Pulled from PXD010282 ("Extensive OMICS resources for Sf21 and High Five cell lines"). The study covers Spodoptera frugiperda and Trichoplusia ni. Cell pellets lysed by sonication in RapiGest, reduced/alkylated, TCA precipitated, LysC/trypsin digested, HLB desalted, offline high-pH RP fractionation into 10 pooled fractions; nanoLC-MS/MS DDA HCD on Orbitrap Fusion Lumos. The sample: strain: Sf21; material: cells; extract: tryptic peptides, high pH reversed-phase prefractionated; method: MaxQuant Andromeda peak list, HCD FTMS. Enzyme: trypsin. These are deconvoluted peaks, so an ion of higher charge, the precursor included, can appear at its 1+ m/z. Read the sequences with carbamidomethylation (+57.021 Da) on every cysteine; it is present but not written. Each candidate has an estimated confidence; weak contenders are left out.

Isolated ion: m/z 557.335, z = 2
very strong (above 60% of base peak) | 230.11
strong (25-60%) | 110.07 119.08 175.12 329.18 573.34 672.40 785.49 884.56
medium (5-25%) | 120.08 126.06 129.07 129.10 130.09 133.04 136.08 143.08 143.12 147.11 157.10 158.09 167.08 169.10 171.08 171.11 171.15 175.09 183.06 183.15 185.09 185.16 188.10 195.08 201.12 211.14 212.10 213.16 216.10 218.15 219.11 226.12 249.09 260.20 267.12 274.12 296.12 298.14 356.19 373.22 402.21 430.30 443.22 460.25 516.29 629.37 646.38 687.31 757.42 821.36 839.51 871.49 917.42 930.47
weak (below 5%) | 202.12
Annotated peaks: b2+ 230.11, y7+ 785.49, y8+ 884.56, y6+ 672.40, y5+ 573.34, b3+ 329.18, y1+ 175.12, y3-NH3+ 356.19, y4+ 460.25, internal SP 185.09, internal VL 213.16, internal VL-CO 185.16, y3+ 373.22, internal SP-H2O 167.08, y4-NH3+ 443.22, b2-H2O+ 212.10, internal LS 201.12, y1-NH3+ 158.09, internal SP-CO 157.10, a2+ 202.12
Peptide matches:
1. TQVLVLSPTR 99%
PTMs: none
Calculated mass: 1112.6554 Da
Share of listed intensity explained: 47%
Cleavages seen: 7 of 9
Observed mass: 1112.655 Da